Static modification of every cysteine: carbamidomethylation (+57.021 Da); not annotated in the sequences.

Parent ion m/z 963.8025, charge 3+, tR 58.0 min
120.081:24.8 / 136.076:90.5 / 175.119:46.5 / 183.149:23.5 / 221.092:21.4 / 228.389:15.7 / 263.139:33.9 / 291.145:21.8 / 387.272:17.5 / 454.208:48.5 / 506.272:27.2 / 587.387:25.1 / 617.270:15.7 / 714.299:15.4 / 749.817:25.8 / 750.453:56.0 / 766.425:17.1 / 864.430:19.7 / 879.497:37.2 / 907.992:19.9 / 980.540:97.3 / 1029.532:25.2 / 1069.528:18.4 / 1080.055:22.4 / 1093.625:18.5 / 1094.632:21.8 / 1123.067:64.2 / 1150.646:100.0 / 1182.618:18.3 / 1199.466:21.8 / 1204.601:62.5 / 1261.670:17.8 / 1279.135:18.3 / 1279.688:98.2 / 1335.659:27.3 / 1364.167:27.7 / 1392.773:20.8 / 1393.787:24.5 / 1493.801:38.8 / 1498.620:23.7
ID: YGGGFYSTQDTINAIEGLTEYSLLVR, carrying a sodium ion in place of a proton (+21.982 Da) at an undetermined site (0.90)
Measured neutral mass: 2888.386 Da
Matched peaks: {"1150.646": "y10", "1279.688": "y11", "980.540": "y8", "136.076": "imm. Y", "1123.067": "y20²⁺", "1204.601": "y21²⁺", "750.453": "y6", "175.119": "y1", "879.497": "y7", "587.387": "y5", "120.081": "imm. F", "1393.787": "y12 iso1", "1094.632": "y9 iso1", "1199.466": "b11", "221.092": "b2", "1392.773": "y12", "1093.625": "y9", "1261.670": "y11-H2O", "387.272": "y3"}

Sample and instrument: Protease: trypsin. Acquired on Q Exactive.